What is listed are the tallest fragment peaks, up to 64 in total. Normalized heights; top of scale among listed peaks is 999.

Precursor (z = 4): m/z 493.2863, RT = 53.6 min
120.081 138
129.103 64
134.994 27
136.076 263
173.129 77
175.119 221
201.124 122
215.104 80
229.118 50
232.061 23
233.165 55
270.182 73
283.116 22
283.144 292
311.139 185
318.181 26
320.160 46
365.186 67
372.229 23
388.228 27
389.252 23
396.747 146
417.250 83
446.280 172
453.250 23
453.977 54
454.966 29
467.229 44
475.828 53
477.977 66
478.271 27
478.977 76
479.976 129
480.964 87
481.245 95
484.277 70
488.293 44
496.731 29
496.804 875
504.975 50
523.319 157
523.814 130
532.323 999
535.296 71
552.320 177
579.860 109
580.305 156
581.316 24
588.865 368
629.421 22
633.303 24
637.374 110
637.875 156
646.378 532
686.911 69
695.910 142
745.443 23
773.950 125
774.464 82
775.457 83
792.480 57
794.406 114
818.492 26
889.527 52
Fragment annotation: 175.119 y1, 629.421 y5, 792.480 y6, 396.747 y6 2+, 446.280 y7 2+, 496.804 y8 2+, 532.323 y9 2+, 588.865 y10 2+, 646.378 y11 2+, 695.910 y12 2+, 745.443 y13 2+, 773.950 y14 2+, 311.139 b2, 481.245 b4, 794.406 b7, 775.457 y6-NH3, 388.228 y6-NH3 2+, 488.293 y8-NH3 2+, 523.319 y9-H2O 2+, 523.814 y9-NH3 2+, 579.860 y10-H2O 2+, 637.374 y11-H2O 2+, 686.911 y12-H2O 2+, 283.144 a2, 453.250 a4, 173.129 internal TV-CO, 201.124 internal TV, 215.104 internal VD, 229.118 internal DL, 270.182 internal LGV, 318.181 internal FLG, 320.160 internal VYG, 417.250 internal FLGV, 120.081 imm F, 136.076 imm Y, 637.875 y11-H2O 2+ iso1
Best match: YFLGVVDLATVYGLRKR - firm, 99%
Elemental formula: C93H148N24O23; Monoisotopic mass: 1969.1149 Da; Precursor mass error: +0.6 ppm; Explained intensity: 79%; Cleavages seen: 12 of 16; Organism: Homo sapiens; Measured neutral mass: 1969.116 Da

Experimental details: The analysed material came from Homo sapiens. The protein sample was treated with trypsin for digestion. Fragmentation | HCD.